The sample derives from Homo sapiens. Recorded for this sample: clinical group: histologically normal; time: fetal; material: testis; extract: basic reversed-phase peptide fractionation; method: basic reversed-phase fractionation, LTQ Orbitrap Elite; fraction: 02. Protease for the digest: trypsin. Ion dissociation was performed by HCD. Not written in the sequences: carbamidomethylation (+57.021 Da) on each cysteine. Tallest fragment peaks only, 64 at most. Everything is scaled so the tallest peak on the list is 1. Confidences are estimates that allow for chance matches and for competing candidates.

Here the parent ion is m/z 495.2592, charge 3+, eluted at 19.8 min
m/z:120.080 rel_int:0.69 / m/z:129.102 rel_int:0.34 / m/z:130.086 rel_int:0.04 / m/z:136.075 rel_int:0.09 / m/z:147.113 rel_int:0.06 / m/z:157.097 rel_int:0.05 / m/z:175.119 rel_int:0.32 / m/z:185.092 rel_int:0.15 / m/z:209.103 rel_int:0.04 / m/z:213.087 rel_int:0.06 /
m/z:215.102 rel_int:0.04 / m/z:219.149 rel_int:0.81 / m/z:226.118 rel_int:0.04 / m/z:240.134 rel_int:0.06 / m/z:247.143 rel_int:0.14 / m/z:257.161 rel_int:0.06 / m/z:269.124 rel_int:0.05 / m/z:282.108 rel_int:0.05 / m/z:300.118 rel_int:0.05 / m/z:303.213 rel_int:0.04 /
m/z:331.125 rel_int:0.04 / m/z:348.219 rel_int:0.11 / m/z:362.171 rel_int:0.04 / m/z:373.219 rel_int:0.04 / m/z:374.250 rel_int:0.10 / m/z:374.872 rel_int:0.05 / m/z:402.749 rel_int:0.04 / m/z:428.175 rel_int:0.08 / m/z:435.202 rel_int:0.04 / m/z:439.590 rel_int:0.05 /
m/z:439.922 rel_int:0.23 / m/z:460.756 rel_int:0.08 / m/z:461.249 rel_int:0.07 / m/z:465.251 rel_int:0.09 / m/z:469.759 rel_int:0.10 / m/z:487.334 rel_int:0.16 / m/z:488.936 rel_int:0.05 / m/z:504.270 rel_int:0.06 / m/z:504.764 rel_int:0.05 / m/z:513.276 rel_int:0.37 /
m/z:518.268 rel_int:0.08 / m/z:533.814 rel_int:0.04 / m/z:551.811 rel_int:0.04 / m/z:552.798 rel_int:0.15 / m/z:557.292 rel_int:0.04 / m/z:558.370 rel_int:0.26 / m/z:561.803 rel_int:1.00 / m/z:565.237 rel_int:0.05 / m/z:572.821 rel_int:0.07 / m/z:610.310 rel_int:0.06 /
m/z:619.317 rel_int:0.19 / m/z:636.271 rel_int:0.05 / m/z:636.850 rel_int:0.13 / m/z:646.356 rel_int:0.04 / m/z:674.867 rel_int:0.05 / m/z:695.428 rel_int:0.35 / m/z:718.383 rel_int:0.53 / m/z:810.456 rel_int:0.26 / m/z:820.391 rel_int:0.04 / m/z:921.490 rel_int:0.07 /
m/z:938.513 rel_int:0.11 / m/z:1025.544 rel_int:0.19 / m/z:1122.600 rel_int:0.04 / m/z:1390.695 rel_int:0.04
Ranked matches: {"FVDPSQDHALAKR": 0.99}
Modifications: none; Share of listed intensity explained: 73%; Cleavages seen: 11 of 12; Protein: Afadin (AFDN, P55196); Protein's organism: Homo sapiens; Residues whose order the peaks leave open: F1-V2
Explained peaks: 120.080 immonium F, 157.097 PS-CO internal, 175.119 y1, 185.092 PS internal, 209.103 HA internal, 213.087 DP internal, 215.102 VD internal, 219.149 a2, 247.143 b2, 282.108 DPS-H2O internal, 300.118 DPS internal, 303.213 y2, 331.125 SQD internal, 348.219 y6(2+), 362.171 b3, 374.250 y3, 374.872 y10(3+), 428.175 DPSQ internal, 460.756 y8-H2O(2+), 461.249 y8-NH3(2+), 469.759 y8(2+), 487.334 y4, 504.270 y9-H2O(2+), 504.764 y9-NH3(2+), 513.276 y9(2+), 552.798 y10-H2O(2+), 558.370 y5, 561.803 y10(2+), 565.237 PSQDH internal, 610.310 y11-H2O(2+), 619.317 y11(2+), 636.271 PSQDHA internal, 695.428 y6, 810.456 y7, 921.490 y8-NH3, 938.513 y8, 1025.544 y9, 1122.600 y10